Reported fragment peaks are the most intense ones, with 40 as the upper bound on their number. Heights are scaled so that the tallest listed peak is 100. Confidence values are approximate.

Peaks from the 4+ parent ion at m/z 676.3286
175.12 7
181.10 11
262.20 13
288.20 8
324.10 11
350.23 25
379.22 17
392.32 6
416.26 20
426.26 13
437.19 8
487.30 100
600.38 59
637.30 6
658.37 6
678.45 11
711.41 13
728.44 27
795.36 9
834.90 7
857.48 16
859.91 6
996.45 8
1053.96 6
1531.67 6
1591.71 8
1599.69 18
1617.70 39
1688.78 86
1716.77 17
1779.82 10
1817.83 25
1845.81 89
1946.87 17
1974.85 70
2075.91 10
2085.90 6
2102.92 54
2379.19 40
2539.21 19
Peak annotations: no assignments
Hits: no reliable match

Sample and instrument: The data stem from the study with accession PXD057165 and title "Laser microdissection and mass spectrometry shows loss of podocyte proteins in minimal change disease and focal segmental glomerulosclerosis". Organism(s): Homo sapiens. Conditions of this sample: material: kidney glomeruli (laser-microdissected, FFPE biopsy); clinical group: control (time zero kidney transplant). Enzyme: trypsin. Mass spectrometer: Q Exactive.